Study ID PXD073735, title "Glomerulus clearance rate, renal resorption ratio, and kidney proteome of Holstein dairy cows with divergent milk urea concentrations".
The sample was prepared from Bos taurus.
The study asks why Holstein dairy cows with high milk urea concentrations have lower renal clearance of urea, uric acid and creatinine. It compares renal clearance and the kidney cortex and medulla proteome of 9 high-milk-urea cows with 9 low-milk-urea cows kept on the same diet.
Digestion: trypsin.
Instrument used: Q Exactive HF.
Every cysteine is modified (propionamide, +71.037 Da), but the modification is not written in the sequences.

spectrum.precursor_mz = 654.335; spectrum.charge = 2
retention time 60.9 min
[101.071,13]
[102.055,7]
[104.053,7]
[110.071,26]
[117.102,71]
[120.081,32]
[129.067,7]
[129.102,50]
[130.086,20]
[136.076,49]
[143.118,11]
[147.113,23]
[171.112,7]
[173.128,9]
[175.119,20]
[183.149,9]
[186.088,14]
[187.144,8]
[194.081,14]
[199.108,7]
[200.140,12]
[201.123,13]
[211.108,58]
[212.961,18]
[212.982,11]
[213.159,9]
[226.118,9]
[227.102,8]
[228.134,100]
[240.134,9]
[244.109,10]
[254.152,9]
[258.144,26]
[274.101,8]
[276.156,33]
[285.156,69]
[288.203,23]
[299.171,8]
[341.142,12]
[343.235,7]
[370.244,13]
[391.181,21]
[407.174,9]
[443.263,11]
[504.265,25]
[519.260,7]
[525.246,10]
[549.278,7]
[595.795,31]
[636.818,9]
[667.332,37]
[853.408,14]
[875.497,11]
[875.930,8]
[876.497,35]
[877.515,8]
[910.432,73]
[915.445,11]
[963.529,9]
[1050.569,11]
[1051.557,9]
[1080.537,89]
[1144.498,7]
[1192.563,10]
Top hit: VQGIGWYLDEK, 99%
Mods: none
Chemical formula: C61H90N14O18
Monoisotopic mass: 1306.6558 Da
Cleavages seen: 9 of 10
Protein: Formimidoyltransferase-cyclodeaminase (FTCD, A0A3Q1MBB6)
Organism: Bos taurus
Residues the ladder does not order: V1-Q2
Marked peaks: 101.071 [immonium Q], 102.055 [immonium E], 129.102 [y1-H2O], 130.086 [y1-NH3], 136.076 [immonium Y], 143.118 [internal-GI-CO], 147.113 [y1], 171.112 [internal-GI], 186.088 [internal-QG], 200.140 [a2], 211.108 [b2-NH3], 228.134 [b2], 244.109 [internal-GW], 258.144 [y2-H2O], 276.156 [y2], 285.156 [b3], 299.171 [internal-QGI], 391.181 [y3], 407.174 [internal-GWY], 504.265 [y4], 595.795 [y10-H2O++], 667.332 [y5], 853.408 [y6], 910.432 [y7], 1080.537 [y9]